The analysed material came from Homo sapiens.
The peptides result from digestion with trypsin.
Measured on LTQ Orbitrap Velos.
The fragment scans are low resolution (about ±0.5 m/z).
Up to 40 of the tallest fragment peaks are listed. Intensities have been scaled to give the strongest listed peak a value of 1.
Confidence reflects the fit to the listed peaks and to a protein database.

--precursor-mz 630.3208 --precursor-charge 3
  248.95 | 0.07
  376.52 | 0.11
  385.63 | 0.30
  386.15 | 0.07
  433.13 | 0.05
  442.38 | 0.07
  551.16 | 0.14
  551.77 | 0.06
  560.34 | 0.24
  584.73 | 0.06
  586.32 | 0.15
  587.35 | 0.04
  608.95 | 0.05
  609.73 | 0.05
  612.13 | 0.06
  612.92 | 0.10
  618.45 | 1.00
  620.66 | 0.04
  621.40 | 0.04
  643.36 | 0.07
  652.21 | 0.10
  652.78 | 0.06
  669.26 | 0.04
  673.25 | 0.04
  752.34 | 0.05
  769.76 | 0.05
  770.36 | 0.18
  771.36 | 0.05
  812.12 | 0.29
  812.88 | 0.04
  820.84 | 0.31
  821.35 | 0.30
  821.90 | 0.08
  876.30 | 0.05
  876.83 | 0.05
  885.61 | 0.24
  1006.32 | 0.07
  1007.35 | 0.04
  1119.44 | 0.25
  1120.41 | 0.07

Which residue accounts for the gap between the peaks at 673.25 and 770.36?
They sit 97.11 apart, and that matches proline (P) (residue mass 97.05).

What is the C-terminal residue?
Threonine, symbol T.

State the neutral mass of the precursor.
1887.941 Da; that is (m/z − 1.00728) times 3.

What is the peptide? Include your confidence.
* FTCTVTHTDLPSPLKQT [99%]

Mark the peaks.
y11^2 = 618.45; y15^2 = 820.84; y7^2 = 385.63; b10 = 1119.44; b16^2 = 885.61; b10^2 = 560.34; y7 = 770.36; y5 = 586.32; b10-H2O^2 = 551.16; b12^2 = 652.21; b10+i = 1120.41; b12-H2O^2 = 643.36; y8^2 = 442.38; b2 = 248.95; b9 = 1006.32; y7-H2O = 752.34; b11^2 = 608.95; y7+i = 771.36; y12^2 = 669.26; b9+i = 1007.35; y5+i = 587.35; y6 = 673.25

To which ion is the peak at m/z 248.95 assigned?
What appears at m/z 248.95 is b2, namely the first 2 residues (FT), charge 1+.

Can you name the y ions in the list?
y5, y6, y7, y8, y11, y12 and y15.